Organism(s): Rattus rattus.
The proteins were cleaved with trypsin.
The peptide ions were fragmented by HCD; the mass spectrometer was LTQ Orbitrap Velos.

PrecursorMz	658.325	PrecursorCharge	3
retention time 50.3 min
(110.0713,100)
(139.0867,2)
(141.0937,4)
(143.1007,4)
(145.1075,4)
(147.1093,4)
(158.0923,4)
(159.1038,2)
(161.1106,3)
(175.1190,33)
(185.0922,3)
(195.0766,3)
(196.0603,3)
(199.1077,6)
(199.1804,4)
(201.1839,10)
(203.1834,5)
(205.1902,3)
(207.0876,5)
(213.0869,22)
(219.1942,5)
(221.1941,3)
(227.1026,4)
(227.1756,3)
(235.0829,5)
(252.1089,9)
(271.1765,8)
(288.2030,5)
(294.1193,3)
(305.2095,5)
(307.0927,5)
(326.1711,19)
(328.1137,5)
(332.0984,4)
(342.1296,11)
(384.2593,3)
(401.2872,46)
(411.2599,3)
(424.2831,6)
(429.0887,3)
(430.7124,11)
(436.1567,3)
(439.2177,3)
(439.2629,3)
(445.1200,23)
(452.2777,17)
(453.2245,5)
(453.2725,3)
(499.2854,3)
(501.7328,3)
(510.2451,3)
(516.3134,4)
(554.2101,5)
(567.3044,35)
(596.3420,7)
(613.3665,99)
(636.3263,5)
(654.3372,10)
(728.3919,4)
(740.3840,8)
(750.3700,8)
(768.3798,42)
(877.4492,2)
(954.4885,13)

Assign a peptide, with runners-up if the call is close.
* (+304.21)-FDSNHNPEDPDIIR: firm

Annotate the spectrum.
* 110.0713 = H immonium
* 613.3665 = y5
* 401.2872 = y3
* 768.3798 = b4
* 567.3044 = b2
* 175.1190 = y1
* 213.0869 = internal DP
* 326.1711 = internal PDI
* 452.2777 = b1
* 954.4885 = y8
* 342.1296 = internal PED
* 654.3372 = b3
* 252.1089 = internal NH
* 750.3700 = b4-H2O
* 740.3840 = a4
* 271.1765 = y2-NH3
* 596.3420 = y5-NH3
* 199.1077 = internal PE-CO
* 424.2831 = a1
* 554.2101 = internal PEDPD
* 328.1137 = internal DPD
* 636.3263 = b3-H2O
* 288.2030 = y2
* 453.2245 = b5++
* 305.2095 = whole tag
* 728.3919 = y6
* 158.0923 = y1-NH3
* 199.1804 = internal II-CO
* 227.1026 = internal PE
* 516.3134 = y4
* 499.2854 = y4-NH3
* 501.7328 = b6-NH3++
* 185.0922 = internal DP-CO
* 510.2451 = b6++
* 384.2593 = y3-NH3
* 227.1756 = internal II

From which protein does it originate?
Erbin (Erbin, A0A8I6AE43, Rattus norvegicus), residues 942 to 955 (not unique: other genes encoding it, 1).

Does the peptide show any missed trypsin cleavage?
Zero.

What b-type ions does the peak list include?
b1, b2, b3, b4, b5 and b6.

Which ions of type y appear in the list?
y1, y2, y3, y4, y5, y6 and y8.